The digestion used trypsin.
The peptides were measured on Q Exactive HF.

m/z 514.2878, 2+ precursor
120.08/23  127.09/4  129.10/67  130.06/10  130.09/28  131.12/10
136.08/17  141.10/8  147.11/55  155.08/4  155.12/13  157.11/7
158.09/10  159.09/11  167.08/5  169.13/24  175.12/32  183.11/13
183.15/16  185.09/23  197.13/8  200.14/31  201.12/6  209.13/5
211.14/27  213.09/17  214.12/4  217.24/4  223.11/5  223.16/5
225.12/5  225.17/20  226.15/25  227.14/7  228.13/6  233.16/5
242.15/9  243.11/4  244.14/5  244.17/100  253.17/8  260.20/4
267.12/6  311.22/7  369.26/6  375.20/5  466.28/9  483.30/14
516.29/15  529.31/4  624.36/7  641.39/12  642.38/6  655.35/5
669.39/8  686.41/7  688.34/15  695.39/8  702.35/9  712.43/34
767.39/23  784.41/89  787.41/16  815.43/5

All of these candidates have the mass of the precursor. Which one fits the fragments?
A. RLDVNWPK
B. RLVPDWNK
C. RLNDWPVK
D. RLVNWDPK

The peptide is RLVNWDPK (D). Matched b and y ions: 3 for A, 2 for B, 2 for C and 6 for D.

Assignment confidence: almost certain, 99%
Peak annotations: 129.10 y_1-H2O | 130.09 y_1-NH3 | 147.11 y_1 | 159.09 Imm-W | 226.15 y_2-H2O | 227.14 y_2-NH3 | 244.17 y_2 | 253.17 b_2-NH3 | 369.26 b_3 | 466.28 b_4-NH3 | 483.30 b_4 | 641.39 a_5 | 669.39 b_5 | 767.39 b_6-NH3 | 784.41 b_6